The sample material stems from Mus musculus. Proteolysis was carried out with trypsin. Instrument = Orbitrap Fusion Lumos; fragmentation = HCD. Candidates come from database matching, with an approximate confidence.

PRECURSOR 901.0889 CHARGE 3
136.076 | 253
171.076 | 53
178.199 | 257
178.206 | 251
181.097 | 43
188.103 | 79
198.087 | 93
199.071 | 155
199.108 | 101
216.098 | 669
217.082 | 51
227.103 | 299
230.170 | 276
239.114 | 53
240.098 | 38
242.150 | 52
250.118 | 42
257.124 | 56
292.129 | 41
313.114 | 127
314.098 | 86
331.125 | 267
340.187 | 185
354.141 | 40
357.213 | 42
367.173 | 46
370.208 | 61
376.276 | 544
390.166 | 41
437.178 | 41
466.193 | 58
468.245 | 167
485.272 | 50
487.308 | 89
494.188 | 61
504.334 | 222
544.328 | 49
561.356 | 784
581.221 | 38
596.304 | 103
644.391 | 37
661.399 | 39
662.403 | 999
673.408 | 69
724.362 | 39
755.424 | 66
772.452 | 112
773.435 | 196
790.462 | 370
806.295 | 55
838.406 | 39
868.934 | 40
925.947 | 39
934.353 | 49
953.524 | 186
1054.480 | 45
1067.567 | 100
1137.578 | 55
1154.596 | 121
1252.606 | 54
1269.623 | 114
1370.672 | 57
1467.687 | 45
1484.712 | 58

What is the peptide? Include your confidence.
{"NTDYPELQQQNTDSNYQTGQK[TMT6plex]": "99%"}

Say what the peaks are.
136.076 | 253 imm. Y
171.076 | 53 n/a
178.199 | 257 n/a
178.206 | 251 n/a
181.097 | 43 n/a
188.103 | 79 a(2)
198.087 | 93 b(2)-H2O
199.071 | 155 b(2)-NH3
199.108 | 101 int PE-CO
216.098 | 669 b(2)
217.082 | 51 int TD
227.103 | 299 int PE
230.170 | 276 tag ion
239.114 | 53 n/a
240.098 | 38 n/a
242.150 | 52 int LQ
250.118 | 42 n/a
257.124 | 56 int QQ
292.129 | 41 int YQ
313.114 | 127 b(3)-H2O
314.098 | 86 b(3)-NH3
331.125 | 267 b(3)
340.187 | 185 int PEL
354.141 | 40 n/a
357.213 | 42 n/a
367.173 | 46 n/a
370.208 | 61 int LQQ
376.276 | 544 y(1)
390.166 | 41 int YPE
437.178 | 41 n/a
466.193 | 58 a(4)
468.245 | 167 int PELQ
485.272 | 50 n/a
487.308 | 89 y(2)-NH3
494.188 | 61 b(4)
504.334 | 222 y(2)
544.328 | 49 y(3)-NH3
561.356 | 784 y(3)
581.221 | 38 n/a
596.304 | 103 int PELQQ
644.391 | 37 y(4)-H2O
661.399 | 39 n/a
662.403 | 999 y(4)
673.408 | 69 n/a
724.362 | 39 int PELQQQ
755.424 | 66 n/a
772.452 | 112 y(5)-H2O
773.435 | 196 y(5)-NH3
790.462 | 370 y(5)
806.295 | 55 n/a
838.406 | 39 n/a
868.934 | 40 n/a
925.947 | 39 y(14)-H2O++
934.353 | 49 n/a
953.524 | 186 y(6)
1054.480 | 45 n/a
1067.567 | 100 y(7)
1137.578 | 55 y(8)-NH3
1154.596 | 121 y(8)
1252.606 | 54 y(9)-NH3
1269.623 | 114 y(9)
1370.672 | 57 y(10)
1467.687 | 45 y(11)-NH3
1484.712 | 58 y(11)